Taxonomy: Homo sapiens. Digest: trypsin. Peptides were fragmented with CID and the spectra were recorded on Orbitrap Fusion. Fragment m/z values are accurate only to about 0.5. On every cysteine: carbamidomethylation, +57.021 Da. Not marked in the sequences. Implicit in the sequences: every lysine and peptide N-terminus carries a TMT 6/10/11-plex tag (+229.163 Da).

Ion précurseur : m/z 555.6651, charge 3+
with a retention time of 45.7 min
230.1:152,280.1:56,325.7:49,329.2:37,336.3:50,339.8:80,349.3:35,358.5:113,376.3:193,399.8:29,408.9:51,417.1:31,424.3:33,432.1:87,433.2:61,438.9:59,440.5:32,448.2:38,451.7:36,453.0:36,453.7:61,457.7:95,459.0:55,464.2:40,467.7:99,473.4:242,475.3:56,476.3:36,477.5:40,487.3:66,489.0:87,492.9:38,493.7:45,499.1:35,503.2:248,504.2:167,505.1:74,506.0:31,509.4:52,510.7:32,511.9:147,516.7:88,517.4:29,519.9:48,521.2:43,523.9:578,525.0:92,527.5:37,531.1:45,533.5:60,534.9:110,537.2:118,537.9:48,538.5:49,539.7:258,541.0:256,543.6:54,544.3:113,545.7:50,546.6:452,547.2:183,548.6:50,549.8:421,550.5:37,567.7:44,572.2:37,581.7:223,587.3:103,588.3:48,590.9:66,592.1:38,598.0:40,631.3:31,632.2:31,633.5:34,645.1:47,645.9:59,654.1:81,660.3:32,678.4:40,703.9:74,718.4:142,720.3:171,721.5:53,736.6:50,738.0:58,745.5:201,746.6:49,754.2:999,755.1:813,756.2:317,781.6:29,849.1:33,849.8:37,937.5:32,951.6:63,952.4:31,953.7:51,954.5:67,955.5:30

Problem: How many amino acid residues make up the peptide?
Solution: It has 8 residues.

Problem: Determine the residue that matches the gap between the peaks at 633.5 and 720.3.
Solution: gap=86.8; residue=serine (S); residue mass=87.0

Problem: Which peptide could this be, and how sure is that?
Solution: KQTESEQK (99%)

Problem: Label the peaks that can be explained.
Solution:
376.3: y(1)
633.5: y(3)
720.3: y(4)
539.7: y(7)++
587.3: b(1)
358.5: b(2)++
473.4: b(4)++
516.7: b(5)++
581.7: b(6)++
549.8: prec-H2O+++
588.3: b(1) isotope
721.5: y(4) isotope

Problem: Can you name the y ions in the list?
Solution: y1, y3, y4 and y7.